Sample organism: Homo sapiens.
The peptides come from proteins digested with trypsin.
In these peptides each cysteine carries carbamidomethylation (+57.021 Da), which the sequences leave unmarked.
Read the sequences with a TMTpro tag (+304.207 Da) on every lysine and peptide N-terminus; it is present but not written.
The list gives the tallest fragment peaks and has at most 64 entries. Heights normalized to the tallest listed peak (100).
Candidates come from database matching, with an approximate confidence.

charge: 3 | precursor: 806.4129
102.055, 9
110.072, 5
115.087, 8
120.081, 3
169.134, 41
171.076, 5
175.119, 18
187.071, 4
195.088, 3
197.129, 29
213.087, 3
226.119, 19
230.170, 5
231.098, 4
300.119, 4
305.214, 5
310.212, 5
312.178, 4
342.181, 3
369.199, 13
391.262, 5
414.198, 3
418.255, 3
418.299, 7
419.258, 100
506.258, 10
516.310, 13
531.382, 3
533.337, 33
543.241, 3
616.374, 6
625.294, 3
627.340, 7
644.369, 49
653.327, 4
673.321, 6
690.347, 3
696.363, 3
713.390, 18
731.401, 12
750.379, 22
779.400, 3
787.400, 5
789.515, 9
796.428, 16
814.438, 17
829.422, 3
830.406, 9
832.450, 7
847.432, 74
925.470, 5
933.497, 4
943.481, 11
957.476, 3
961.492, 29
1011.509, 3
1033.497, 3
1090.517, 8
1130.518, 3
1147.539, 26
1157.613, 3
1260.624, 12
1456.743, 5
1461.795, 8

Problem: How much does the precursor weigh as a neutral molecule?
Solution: Taking the proton mass 1.00728 off the m/z and then multiplying by 3 gives 2416.217 Da.

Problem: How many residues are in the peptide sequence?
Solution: It has 20 residues.

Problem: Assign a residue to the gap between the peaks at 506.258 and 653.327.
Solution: The gap equals 147.069 and corresponds to phenylalanine (F), which has a residue mass of 147.068.

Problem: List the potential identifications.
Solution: NPQSTEPVLGGGEPPFHGHR (0.99)

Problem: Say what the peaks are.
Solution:
ion	m/z
y1+	175.12
y2+	312.18
y3+	369.20
y4+	506.26
y5+	653.33
y6+	750.38
y7+	847.43
y9+	1033.50
y10+	1090.52
y11+	1147.54
y12+	1260.62
y14+	1456.74
b1+	419.26
b2+	516.31
b3+	644.37
b4+	731.40
b5+	832.45
b6+	961.49
b8+	1157.61
y7-NH3+	830.41
y11-NH3+	1130.52
b3-NH3+	627.34
b4-H2O+	713.39
b5-H2O+	814.44
b6-H2O+	943.48
a1+	391.26
a3+	616.37
a6+	933.50
internal PV-CO	169.13
internal GE	187.07
internal HG	195.09
internal PV	197.13
internal TE-H2O	213.09
internal PQ	226.12
internal TE	231.10
internal PVL	310.21
internal PPF	342.18
internal PQST	414.20
internal PQSTE	543.24
internal PPFHGH	673.32
E immonium	102.06
H immonium	110.07
F immonium	120.08
whole tag	305.21

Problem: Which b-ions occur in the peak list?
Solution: b1, b2, b3, b4, b5, b6 and b8.

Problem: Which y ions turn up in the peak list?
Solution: y1, y2, y3, y4, y5, y6, y7, y9, y10, y11, y12 and y14.

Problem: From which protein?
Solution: Haloacid dehalogenase-like hydrolase domain-containing 5 (HDHD5, Q9BXW7), residues 370 to 389.